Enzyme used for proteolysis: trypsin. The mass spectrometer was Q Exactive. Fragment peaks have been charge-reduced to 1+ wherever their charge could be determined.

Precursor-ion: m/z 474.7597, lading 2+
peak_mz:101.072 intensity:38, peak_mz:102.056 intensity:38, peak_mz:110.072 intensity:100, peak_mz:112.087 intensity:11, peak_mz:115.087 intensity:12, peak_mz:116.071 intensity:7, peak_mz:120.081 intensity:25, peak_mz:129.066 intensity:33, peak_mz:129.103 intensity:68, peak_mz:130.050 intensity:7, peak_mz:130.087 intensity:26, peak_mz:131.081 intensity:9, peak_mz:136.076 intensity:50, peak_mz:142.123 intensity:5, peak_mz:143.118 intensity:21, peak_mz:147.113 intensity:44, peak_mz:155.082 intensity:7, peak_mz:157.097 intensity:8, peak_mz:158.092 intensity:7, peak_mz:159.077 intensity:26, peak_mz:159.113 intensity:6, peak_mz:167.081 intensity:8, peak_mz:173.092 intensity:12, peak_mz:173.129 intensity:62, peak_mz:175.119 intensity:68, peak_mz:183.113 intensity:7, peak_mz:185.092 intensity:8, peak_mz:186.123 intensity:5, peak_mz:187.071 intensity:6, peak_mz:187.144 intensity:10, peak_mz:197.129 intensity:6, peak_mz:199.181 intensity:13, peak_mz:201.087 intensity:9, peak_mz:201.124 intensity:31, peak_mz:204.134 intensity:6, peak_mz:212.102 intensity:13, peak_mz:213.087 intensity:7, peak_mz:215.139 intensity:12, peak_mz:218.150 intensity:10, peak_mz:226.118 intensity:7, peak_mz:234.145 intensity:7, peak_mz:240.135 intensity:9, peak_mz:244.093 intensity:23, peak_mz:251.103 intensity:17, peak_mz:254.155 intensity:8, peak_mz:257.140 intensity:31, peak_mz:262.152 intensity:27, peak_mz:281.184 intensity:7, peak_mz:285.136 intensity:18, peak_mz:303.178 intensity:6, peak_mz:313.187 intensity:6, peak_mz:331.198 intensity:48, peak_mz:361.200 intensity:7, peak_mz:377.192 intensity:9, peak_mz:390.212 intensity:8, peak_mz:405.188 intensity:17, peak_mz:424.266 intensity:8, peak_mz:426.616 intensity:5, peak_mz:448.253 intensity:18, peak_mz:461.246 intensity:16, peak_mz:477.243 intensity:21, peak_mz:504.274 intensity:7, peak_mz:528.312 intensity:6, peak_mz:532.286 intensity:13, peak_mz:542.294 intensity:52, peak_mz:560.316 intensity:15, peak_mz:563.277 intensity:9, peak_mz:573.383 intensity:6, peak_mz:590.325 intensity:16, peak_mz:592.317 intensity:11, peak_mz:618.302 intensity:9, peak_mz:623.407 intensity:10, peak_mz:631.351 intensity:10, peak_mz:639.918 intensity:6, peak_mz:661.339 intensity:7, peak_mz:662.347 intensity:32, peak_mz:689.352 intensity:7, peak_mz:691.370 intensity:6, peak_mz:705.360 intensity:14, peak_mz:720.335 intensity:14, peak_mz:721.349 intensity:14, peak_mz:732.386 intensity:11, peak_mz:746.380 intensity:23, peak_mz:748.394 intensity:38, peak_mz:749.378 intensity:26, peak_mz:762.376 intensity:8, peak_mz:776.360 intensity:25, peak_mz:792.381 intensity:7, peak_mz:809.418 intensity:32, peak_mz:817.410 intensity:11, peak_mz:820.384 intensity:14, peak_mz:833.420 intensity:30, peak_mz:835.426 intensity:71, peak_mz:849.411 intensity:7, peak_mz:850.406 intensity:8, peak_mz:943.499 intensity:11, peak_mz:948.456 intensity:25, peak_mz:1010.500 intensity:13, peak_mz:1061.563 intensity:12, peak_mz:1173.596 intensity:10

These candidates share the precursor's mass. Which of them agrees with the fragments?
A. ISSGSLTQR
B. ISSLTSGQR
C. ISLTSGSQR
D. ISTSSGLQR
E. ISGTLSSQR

E
Matched b and y ions by option: 5 for A, 5 for B, 6 for C, 6 for D and 9 for E.

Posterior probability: 99%
Marked peaks: 101.072 (imm(Q)) | 112.087 (imm(R-NH3)) | 158.092 (y1-NH3) | 173.129 (a2) | 175.119 (y1) | 183.113 (b2-H2O) | 201.124 (b2) | 240.135 (b3-H2O) | 303.178 (y2) | 390.212 (y3) | 477.243 (y4) | 590.325 (y5) | 691.370 (y6) | 748.394 (y7) | 817.410 (y8-H2O) | 835.426 (y8)